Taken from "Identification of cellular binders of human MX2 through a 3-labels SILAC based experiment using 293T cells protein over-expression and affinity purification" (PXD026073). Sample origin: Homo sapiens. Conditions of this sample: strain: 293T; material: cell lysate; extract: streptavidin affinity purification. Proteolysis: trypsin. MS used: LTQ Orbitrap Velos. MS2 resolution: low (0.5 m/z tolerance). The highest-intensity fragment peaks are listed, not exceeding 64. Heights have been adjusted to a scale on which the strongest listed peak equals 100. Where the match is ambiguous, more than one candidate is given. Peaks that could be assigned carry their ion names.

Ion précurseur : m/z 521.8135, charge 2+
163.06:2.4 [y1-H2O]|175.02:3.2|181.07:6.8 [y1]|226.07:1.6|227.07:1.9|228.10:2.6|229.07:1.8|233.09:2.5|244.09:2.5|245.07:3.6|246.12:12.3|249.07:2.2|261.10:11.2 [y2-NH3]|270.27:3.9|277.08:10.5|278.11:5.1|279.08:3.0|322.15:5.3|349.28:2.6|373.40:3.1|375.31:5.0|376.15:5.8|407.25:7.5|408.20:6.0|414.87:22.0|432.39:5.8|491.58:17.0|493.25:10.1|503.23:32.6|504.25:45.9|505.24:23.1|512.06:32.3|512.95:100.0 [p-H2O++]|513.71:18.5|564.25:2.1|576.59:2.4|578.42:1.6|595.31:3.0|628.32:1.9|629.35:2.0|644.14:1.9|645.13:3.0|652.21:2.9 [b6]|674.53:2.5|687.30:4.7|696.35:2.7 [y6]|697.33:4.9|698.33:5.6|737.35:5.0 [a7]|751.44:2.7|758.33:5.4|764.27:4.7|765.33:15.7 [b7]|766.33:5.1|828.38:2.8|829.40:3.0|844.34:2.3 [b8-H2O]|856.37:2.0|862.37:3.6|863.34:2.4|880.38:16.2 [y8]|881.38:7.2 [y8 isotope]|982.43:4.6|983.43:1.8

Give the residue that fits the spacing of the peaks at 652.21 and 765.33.
Observed difference: 113.12. Matching residue: leucine or isoleucine (L/I). Residue mass: 113.08.

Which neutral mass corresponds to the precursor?
With 1.00728 as the proton mass, (m/z − 1.00728) × 2 = 1041.612 Da.

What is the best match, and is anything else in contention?
R[Label:13C(6)]PSTFGIPR[Label:13C(6)]
Reliability: secure, 99%

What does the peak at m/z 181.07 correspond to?
The ion y1 accounts for m/z 181.07: the last residue (R), charge 1+.

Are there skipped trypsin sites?
None were missed.

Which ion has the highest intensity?
m/z 512.95 represents p-H2O++, namely the whole peptide after loss of water.